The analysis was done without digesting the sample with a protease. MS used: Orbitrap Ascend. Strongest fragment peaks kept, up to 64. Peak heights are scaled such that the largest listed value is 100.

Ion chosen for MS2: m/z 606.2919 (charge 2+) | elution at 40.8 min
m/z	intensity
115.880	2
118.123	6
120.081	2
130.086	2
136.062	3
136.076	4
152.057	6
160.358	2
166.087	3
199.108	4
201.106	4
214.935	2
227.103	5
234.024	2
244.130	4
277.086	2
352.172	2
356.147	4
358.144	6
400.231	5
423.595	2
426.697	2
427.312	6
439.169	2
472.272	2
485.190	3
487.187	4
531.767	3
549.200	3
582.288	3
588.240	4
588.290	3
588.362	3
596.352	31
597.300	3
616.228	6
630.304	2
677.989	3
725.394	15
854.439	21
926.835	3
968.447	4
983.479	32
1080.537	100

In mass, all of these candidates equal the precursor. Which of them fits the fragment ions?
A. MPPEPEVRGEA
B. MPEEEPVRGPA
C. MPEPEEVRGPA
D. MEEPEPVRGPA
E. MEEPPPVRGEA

Answer: B

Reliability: very high, 99%
Fragment ions:
ion	m/z
y10	1080.54
y9	983.48
y6	596.35
y8	854.44
y7	725.39
b5	616.23
b3	358.14
internal PE	227.10
y4	400.23
a2	201.11
b4	487.19
b8	968.45
internal PEE	356.15
y3	244.13
internal PE-CO	199.11
y10-H2O(2+)	531.77
internal PEEE	485.19